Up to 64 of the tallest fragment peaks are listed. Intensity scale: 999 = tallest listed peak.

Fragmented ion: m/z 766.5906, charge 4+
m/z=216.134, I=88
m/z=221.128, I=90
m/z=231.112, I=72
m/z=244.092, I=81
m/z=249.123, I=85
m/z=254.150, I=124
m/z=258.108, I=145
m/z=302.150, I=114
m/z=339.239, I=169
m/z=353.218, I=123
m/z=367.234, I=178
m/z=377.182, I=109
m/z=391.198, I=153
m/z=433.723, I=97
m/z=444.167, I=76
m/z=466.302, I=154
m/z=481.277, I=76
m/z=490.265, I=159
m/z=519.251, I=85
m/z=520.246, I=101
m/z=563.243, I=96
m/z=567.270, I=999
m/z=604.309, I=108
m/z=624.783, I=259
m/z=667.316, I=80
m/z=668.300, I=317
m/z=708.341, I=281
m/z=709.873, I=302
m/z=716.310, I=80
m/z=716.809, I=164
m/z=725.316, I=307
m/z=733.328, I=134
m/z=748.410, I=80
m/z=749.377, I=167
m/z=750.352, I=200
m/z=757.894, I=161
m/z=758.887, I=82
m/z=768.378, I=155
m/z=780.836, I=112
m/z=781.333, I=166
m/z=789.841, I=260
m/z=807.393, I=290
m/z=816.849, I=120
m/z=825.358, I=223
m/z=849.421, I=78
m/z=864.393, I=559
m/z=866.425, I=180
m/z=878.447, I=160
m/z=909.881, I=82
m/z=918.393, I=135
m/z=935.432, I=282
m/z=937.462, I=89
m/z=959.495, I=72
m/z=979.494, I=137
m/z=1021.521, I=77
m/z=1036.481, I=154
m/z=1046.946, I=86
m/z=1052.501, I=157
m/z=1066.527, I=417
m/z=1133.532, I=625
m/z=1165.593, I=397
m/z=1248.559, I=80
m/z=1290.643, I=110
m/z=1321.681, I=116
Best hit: no confident match
Measured neutral mass: 3062.333 Da

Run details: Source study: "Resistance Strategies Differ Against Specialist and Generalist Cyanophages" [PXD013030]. Sample conditions: organism: Synechococcus; treatment: cyanophage infection. The proteins were cleaved with trypsin. Acquisition: HCD on Q Exactive.